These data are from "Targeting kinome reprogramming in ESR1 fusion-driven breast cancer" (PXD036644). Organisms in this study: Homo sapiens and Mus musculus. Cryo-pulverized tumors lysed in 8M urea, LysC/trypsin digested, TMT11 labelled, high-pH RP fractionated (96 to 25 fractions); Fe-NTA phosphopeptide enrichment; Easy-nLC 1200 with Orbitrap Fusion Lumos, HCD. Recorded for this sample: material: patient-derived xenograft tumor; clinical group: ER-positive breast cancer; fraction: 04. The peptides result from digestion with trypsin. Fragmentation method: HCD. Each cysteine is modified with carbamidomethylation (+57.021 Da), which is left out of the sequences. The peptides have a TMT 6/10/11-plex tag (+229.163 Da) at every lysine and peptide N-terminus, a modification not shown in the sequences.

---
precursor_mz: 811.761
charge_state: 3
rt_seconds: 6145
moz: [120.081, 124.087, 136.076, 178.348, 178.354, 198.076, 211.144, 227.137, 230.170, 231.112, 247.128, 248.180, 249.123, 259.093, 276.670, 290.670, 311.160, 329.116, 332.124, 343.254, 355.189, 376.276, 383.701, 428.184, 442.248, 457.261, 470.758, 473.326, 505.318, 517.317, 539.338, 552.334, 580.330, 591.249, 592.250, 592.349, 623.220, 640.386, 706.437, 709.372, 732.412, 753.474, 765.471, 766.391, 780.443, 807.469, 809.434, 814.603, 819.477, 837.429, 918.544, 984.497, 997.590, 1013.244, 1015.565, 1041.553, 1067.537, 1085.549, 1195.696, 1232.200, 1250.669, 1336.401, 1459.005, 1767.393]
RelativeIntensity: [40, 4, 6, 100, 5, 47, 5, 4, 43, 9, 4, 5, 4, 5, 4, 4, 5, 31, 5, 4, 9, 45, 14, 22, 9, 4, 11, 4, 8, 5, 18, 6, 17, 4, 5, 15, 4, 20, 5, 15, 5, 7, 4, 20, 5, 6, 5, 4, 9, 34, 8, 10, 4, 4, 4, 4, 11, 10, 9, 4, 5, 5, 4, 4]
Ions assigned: imm(F) = 120.081 | imm(Y) = 136.076 | tag ion = 230.170 | y(1) = 376.276 | y(2) = 539.338 | a(4) = 552.334 | b(4) = 580.330 | y(3) = 640.386 | b(5) = 709.372 | y(4) = 753.474 | b(6) = 766.391 | a(7) = 809.434 | b(7) = 837.429 | b(8) = 984.497 | y(6) = 1015.565 | b(9)-H2O = 1067.537 | b(9) = 1085.549
Best match: N(-17.03)GPVEGAFTVFSDFLTYK
Confidence: 0.70
Other possibilities: none
Observed mass: 2432.261 Da